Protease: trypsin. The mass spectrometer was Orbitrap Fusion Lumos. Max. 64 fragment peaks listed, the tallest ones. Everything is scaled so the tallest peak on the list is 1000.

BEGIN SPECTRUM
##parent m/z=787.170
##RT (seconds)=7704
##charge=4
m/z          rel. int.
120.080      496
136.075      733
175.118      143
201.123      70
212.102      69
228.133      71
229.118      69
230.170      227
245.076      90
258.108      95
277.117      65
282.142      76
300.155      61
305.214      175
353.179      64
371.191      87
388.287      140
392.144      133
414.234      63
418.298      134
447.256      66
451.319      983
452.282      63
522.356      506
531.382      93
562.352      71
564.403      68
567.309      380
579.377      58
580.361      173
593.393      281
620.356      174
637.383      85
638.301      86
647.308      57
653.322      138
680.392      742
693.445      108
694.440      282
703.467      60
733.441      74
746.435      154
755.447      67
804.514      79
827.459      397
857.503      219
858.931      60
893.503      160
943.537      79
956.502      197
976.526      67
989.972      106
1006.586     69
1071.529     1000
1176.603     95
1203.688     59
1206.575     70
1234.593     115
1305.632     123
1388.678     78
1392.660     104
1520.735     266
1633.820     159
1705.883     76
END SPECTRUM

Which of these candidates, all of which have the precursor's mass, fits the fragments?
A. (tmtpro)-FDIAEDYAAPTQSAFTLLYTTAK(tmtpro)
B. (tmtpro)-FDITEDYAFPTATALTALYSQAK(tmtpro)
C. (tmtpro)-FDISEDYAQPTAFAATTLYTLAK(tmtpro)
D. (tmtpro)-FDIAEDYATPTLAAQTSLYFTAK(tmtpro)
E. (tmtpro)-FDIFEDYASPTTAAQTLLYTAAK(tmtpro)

E = (tmtpro)-FDIFEDYASPTTAAQTLLYTAAK(tmtpro). Matched b and y ions per candidate: 5 for A, 5 for B, 5 for C, 5 for D and 14 for E.

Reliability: near certain, 99%
Peak identities:
120.080	imm(F)
136.075	imm(Y)
201.123	int. DI-CO
229.118	int. DI
245.076	int. ED
277.117	int. FE
282.142	int. PTT-H2O
300.155	int. PTT
305.214	whole tag
371.191	int. PTTA
392.144	int. FED
414.234	int. AQTL
451.319	y1
452.282	b1
522.356	y2
567.309	b2
593.393	y3
680.392	b3
694.440	y4
827.459	b4
857.503	y5
956.502	b5
1071.529	b6
1234.593	b7
1305.632	b8
1392.660	b9